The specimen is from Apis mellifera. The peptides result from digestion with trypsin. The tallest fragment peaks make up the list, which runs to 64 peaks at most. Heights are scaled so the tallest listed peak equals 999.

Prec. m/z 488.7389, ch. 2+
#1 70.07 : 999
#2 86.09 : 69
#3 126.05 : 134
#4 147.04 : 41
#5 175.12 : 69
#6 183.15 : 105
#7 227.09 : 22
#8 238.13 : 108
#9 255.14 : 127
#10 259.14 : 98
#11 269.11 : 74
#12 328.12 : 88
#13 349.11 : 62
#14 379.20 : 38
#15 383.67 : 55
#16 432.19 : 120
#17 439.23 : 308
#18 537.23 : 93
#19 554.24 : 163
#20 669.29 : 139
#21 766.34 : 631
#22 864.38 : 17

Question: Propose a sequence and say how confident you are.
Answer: {"LPPDDYTR": "99%"}

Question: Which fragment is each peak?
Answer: 70.07 imm. P | 175.12 y1 | 183.15 a2 | 259.14 y2-NH3 | 269.11 y4-NH3^2 | 328.12 int(PDD) | 383.67 y6^2 | 432.19 y7^2 | 439.23 y3 | 537.23 y4-NH3 | 554.24 y4 | 669.29 y5 | 766.34 y6

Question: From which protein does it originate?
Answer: Dihydrolipoyllysine-residue succinyltransferase component of 2-oxoglutarate dehydrogenase complex, mitochondrial (LOC409155, A0A7M7R3D9), residues 268 to 275.

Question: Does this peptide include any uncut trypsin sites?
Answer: No missed sites.

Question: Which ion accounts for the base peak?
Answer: At m/z 70.07: imm. P, corresponding to the immonium ion of proline.